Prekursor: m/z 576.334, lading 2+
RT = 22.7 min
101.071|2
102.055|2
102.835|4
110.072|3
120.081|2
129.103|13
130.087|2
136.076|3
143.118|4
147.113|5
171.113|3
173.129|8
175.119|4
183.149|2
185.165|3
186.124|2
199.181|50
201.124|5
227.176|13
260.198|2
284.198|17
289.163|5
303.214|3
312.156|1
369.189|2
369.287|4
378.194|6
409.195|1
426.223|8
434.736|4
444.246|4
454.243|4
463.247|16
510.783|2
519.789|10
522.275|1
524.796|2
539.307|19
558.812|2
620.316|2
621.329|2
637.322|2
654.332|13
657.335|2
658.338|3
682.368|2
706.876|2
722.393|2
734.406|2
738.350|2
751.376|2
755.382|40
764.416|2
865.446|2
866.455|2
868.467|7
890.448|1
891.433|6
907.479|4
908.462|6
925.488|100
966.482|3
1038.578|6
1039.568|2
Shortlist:
- LIGLTDLHNR (very weak, 35%)
- IIGLTDIHNR (very weak, 30%)
- IIGLTDLHNR (very weak, 30%)
Leucine and isoleucine cannot be told apart here.
Neutral mass: 1150.653 Da
Annotation, assuming the first:
y1: 175.119
y2: 289.163
y3: 426.223
y4: 539.307
y5: 654.332
y6: 755.382
y6(2+): 378.194
y7: 868.467
y7(2+): 434.736
y8: 925.488
y8(2+): 463.247
y9: 1038.578
y9(2+): 519.789
b2: 227.176
b3: 284.198
y3-NH3: 409.195
y4-NH3: 522.275
y6-NH3: 738.350
y6-H2O(2+): 369.189
y8-H2O: 907.479
y8-NH3: 908.462
y8-H2O(2+): 454.243
y9-H2O(2+): 510.783
a2: 199.181
internal IG-CO: 143.118
internal IG: 171.113
imm H: 110.072

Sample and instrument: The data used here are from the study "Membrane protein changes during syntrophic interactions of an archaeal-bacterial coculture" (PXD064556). Species in the dataset: Nitratidesulfovibrio vulgaris str. Hildenborough and Methanococcus maripaludis S2. The sample: treatment: monoculture; material: whole cells; medium: CCMA medium, anaerobic, 37 °C; time: stationary phase. The digest was prepared with trypsin. Acquisition: HCD on Orbitrap Exploris 480.